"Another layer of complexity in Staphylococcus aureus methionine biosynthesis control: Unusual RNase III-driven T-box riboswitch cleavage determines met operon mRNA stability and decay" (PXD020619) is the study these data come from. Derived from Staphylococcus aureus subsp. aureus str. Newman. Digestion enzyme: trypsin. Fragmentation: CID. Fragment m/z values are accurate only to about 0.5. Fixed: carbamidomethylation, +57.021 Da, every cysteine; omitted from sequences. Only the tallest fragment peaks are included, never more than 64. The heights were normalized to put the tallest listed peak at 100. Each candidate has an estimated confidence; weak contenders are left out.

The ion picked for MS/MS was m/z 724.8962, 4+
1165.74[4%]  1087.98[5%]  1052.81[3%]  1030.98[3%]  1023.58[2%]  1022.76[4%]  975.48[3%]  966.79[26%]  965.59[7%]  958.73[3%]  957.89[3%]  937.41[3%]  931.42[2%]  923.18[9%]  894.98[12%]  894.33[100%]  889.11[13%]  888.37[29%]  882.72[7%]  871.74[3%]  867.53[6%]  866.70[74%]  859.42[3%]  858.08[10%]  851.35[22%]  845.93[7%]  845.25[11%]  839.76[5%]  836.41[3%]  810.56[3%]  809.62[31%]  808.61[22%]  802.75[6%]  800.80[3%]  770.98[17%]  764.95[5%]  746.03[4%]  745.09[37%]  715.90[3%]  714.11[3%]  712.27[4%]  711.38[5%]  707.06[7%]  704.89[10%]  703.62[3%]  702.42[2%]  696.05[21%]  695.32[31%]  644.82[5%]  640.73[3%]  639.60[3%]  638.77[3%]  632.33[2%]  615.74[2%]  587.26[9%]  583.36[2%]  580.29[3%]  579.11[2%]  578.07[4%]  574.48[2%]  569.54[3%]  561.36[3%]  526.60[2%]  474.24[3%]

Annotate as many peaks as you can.
975.48 [y9] | 695.32 [y13++] | 745.09 [y14++ +V] | 809.62 [y15++ +E] | 866.70 [y16++ +N] | 923.18 [y17++ +L] | 966.79 [y18++ +S] | 770.98 [y21+++ +K[+8.0142]LE] | 851.35 [y23+++ +QI] | 894.33 [y24+++ +E] | 474.24 [b4] | 587.26 [b5 +I] | 836.41 [b7 +K[+8.0142]L] | 965.59 [b8 +E] | 1165.74 [b10 +SL] | 704.89 [b12++ +NE] | 888.37 [y24-H2O+++] | 808.61 [y22+++ or a7]

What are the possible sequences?
SEEQIK[+8.0142]LESLNEVTEAIAANK[+8.0142]DSILK[+8.0142]
Estimated confidence: very strong
Other possibilities: n/a

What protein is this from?
Uncharacterized protein (NWMN_2209, A0A0H3KEM7), residues 15 to 40.